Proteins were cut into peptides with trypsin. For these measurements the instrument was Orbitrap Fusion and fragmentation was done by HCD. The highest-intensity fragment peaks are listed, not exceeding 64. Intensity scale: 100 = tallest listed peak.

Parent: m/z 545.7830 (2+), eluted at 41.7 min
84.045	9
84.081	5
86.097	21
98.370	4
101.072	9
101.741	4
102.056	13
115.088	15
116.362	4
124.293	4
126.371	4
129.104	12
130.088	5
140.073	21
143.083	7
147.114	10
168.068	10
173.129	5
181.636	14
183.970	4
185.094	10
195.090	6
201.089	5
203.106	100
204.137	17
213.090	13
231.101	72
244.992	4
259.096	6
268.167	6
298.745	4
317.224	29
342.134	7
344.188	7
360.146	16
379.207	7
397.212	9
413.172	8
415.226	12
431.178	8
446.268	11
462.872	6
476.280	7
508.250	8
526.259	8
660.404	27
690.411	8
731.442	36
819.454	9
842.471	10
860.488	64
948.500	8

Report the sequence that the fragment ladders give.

In neutral form, the 2+ precursor at m/z 545.7830 has a mass of 1089.551 Da.

From a start of water plus a proton (19.018), the y ions read from the C-terminal end:
y1 147.114: +128.096 = K
y2 204.137: +57.023 = G
y3 317.224: +113.087 = L/I
y4 446.268: +129.044 = E
y6 660.404: +214.136 = a gap that could be L/I + T
y7 731.442: +71.038 = A
y8 860.488: +129.046 = E
Interval from the last y ion to the full peptide (MH+): 230.07 = a gap that could be D + D, or E + T

Starting from a proton (1.007), the b series reads from the N-terminus:
b2 231.101: +230.094 = a gap that could be E + T, or M + V
b3 360.146: +129.045 = E

That gives [230.094]EA[214.136]ELGK; these steps do not settle the rest. Mass does not tell L from I, so L stands for either.

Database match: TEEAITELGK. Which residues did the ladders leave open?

230.094 = TE (calculated 230.090)
214.136 = IT (calculated 214.132)
The peptide's calculated mass is 1089.555 Da.

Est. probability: 0.99
Fragment annotation: 84.045 -> immonium E-18, 84.081 -> immonium K-17, 86.097 -> immonium L/I, 102.056 -> immonium E, 129.104 -> y1-18, 130.088 -> y1-17, 147.114 -> y1, 201.089 -> internal-EA, 203.106 -> a2, 204.137 -> y2, 213.090 -> b2-18, 231.101 -> b2, 259.096 -> internal-EE, 317.224 -> y3, 342.134 -> b3-18, 344.188 -> internal-ITE, 360.146 -> b3, 413.172 -> b4-18, 415.226 -> internal-EAIT, 446.268 -> y4, 526.259 -> b5-18, 660.404 -> y6, 731.442 -> y7, 842.471 -> y8-18, 860.488 -> y8